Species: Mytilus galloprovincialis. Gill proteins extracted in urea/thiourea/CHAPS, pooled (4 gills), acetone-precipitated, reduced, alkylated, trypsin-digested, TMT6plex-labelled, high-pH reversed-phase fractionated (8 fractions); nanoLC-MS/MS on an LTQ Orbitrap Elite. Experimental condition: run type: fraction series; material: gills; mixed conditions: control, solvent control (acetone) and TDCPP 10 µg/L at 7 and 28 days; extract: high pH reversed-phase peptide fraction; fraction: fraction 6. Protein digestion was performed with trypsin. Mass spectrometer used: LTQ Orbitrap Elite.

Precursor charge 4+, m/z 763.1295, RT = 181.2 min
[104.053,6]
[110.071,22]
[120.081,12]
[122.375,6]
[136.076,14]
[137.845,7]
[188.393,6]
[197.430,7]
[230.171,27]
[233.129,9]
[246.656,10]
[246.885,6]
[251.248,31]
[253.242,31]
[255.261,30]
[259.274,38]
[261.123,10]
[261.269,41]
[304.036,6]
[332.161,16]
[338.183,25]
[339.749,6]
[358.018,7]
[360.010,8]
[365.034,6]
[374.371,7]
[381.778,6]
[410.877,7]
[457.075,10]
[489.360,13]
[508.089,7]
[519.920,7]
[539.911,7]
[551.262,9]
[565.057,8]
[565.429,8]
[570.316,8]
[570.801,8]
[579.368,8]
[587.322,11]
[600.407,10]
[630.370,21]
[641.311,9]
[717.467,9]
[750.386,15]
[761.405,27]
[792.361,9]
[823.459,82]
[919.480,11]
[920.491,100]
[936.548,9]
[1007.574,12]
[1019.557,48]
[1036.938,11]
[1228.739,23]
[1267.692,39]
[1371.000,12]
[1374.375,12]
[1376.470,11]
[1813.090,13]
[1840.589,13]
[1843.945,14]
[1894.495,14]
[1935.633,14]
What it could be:
- (+229.16)-TVEAMMAGDAGLNHEYLPISGLPDYR	60%
Precursor neutral mass: 3048.489 Da
Ion assignments: 104.053 = M immonium, 110.071 = H immonium, 136.076 = Y immonium, 230.171 = intact tag, 338.183 = y2, 630.370 = b4, 761.405 = b5, 920.491 = y8, 1843.945 = y16